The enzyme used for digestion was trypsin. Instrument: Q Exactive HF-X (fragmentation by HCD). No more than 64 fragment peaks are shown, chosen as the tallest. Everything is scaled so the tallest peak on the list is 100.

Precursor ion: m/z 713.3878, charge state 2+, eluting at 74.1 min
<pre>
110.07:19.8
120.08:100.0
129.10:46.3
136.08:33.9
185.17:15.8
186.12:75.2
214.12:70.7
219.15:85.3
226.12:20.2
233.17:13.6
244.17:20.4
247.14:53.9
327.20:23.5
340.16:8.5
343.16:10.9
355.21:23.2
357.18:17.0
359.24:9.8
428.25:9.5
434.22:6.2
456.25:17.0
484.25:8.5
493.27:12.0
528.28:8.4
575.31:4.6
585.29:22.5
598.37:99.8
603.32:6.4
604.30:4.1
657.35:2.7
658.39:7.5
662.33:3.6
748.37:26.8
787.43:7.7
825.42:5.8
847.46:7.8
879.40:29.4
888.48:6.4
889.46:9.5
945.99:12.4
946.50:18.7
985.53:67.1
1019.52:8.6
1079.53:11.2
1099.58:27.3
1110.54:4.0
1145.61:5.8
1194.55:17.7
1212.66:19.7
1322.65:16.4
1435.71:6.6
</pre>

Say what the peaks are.
359.24 → y3
658.39 → y6
787.43 → y7
888.48 → y8
985.53 → y9
493.27 → y9²⁺
1099.58 → y10
1212.66 → y11
214.12 → b2
327.20 → b3
186.12 → a2

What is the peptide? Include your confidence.
NVLNPTEALDALR (prob. 99%)
Another precursor seems to contribute: VFLENVIKDSIMYTEHAK, charge 3, m/z 713.04; its peaks: b2 247.14, y3 355.21, y4 484.25, b5 603.32, y6 748.37, y7 879.40, y9 1079.53, y10 1194.55, y11 1322.65